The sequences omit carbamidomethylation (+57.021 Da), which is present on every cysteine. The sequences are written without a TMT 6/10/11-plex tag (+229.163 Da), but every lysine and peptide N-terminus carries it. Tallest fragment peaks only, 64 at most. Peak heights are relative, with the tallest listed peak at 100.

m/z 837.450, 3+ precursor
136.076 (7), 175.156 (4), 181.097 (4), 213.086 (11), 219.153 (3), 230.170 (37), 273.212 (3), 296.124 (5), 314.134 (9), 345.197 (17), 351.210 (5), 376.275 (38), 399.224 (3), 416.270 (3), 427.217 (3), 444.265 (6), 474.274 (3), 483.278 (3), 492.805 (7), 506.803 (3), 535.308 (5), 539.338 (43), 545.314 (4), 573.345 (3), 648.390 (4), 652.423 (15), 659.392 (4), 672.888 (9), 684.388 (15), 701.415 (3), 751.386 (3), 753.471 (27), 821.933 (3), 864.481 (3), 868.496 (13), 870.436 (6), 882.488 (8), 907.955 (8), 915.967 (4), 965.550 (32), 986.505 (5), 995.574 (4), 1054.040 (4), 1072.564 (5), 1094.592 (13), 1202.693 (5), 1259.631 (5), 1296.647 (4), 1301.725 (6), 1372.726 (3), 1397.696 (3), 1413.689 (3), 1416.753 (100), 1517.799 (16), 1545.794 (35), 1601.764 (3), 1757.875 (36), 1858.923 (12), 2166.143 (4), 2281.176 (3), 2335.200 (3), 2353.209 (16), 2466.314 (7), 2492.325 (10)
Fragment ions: 376.28 = y1 | 539.34 = y2 | 652.42 = y3 | 753.47 = y4 | 868.50 = y5 | 965.55 = y6 | 483.28 = y6(2+) | 1094.59 = y7 | 1296.65 = y9 | 1397.70 = y10 | 2166.14 = y17 | 345.20 = b1 | 444.27 = b2 | 545.31 = b3 | 701.42 = b4 | 351.21 = b4(2+) | 506.80 = b7(2+) | 1301.73 = b10 | 1416.75 = b11 | 1545.79 = b12 | 821.93 = b13(2+) | 1757.88 = b14 | 1858.92 = b15 | 986.51 = b16(2+) | 474.27 = y6-H2O(2+) | 684.39 = b4-NH3 | 882.49 = b6-NH3 | 995.57 = b7-NH3 | 870.44 = b14-H2O(2+) | 416.27 = a2 | 1517.80 = a12 | 213.09 = int. PD | 296.12 = int. PDT-H2O | 314.13 = int. PDT | 427.22 = int. PDTL | 136.08 = imm. Y | 230.17 = tag ion
Hits:
1. DVTRPTITTSDEPDTLYK (0.99)
Calculated mass: 2509.3317 Da
Bond coverage: 15 of 17
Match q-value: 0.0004
Species: Mus musculus
Neutral mass: 2509.328 Da
Stretches of unproven order: P5-I7

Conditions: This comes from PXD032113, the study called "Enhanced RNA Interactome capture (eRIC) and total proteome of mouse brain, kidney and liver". The analysed material came from Mus musculus. Ex vivo enhanced RNA interactome capture (eRIC) was used to define the RNA-bound proteomes of mouse brain, kidney and liver, comparing UV-crosslinked organ cryosections with non-crosslinked controls and with the total proteome input. Recorded for this sample: strain: C57BL/6J; genotype: wild type. Protein digestion was performed with trypsin. These spectra were measured on Orbitrap Fusion Lumos.